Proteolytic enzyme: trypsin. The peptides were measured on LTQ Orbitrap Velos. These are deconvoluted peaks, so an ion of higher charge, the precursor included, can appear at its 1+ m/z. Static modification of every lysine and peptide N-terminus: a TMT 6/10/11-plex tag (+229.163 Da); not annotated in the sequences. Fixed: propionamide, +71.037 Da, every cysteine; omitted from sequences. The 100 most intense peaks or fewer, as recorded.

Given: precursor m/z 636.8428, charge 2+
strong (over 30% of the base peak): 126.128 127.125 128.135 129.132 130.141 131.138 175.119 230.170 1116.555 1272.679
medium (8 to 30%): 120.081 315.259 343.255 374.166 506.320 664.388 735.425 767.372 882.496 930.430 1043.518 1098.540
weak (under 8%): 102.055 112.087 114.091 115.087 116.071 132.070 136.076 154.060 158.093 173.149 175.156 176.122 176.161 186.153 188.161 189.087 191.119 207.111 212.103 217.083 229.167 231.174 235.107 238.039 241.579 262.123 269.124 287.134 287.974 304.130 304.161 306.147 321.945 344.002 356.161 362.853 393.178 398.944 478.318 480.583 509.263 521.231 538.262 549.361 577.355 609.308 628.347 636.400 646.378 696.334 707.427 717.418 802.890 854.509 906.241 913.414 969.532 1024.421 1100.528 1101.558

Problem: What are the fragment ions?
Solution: immonium E (102.055); immonium R-17 (112.087); immonium F (120.081); tag reporter (126.128); tag reporter (127.125); tag reporter (128.135); tag reporter (129.132); tag reporter (130.141); tag reporter (131.138); immonium Y (136.076); y1-17 (158.093); y1 (175.119); y1 isotope (176.122); internal SE-28 (189.087); internal SE (217.083); intact tag (230.170); intact tag isotope (231.174); internal YA (235.107); y2-17 (287.134); y2 (304.161); internal SAF (306.147); a1 (315.259); b1 (343.255); y3-17 (374.166); internal YASA (393.178); a2 (478.318); b2 (506.320); y4-17 (521.231); y4 (538.262); a3 (549.361); b3 (577.355); y5 (609.308); b4-18 (646.378); b4 (664.388); y6 (696.334); a5 (707.427); b5-18 (717.418); b5 (735.425); y7 (767.372); b6 (882.496); y8-17 (913.414); y8 (930.430); b7 (969.532); prec (1272.679)

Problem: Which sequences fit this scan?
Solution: LYASAFSER
Confidence in the match: very high, 99%